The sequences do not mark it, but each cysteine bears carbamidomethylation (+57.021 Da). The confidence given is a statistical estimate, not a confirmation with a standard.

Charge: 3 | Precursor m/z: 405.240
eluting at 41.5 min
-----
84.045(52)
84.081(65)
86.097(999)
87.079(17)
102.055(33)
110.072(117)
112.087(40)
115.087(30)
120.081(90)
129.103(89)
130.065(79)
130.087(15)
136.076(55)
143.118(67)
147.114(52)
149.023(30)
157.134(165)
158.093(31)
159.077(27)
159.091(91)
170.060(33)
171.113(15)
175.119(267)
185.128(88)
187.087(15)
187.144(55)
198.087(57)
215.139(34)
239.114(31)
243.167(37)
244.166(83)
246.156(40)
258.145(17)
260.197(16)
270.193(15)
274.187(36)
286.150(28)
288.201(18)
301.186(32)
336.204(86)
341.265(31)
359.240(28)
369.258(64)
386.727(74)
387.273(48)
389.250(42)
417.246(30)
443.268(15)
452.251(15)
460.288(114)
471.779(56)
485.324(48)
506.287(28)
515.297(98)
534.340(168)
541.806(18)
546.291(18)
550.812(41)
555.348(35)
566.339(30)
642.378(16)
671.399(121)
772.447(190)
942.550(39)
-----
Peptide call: IASGITHFLVR (prob. 0.99)
Formula: C56H92N16O14; Calculated monoisotopic mass: 1212.6979 Da; Bond coverage: 10 of 10; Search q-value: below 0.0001; Protein: Coenzyme F420-dependent N(5), N(10)-methylenetetrahydromethanopterin reductase (FRAAL3374, Q0RKE0); Precursor neutral mass: 1212.698 Da
Peak assignments: [(86.10, "immonium L/I"), (175.12, "y1"), (772.45, "y6"), (534.34, "y4"), (157.13, "a2"), (671.40, "y5"), (110.07, "immonium H"), (515.30, "y9^2"), (120.08, "immonium F"), (185.13, "b2"), (336.20, "y5^2"), (244.17, "a3"), (386.73, "y6^2"), (143.12, "internal-GI-CO"), (369.26, "y3-H2O"), (471.78, "y8^2"), (187.14, "internal-IT-CO"), (387.27, "y3"), (550.81, "y10^2"), (112.09, "immonium R-NH3"), (942.55, "y8"), (274.19, "y2"), (215.14, "internal-IT"), (158.09, "y1-NH3"), (239.11, "internal-TH"), (506.29, "y9-H2O^2"), (159.08, "internal-AS"), (541.81, "y10-H2O^2"), (258.15, "internal-SGI"), (171.11, "internal-GI"), (443.27, "y7^2")]

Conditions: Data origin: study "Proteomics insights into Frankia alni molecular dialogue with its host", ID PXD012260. The sample under study is from Frankia alni ACN14a. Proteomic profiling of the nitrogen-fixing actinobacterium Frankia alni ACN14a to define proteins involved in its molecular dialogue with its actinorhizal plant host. The sample: strain: ACN14a. Protein cleavage by trypsin. Mass spectrometer: Q Exactive.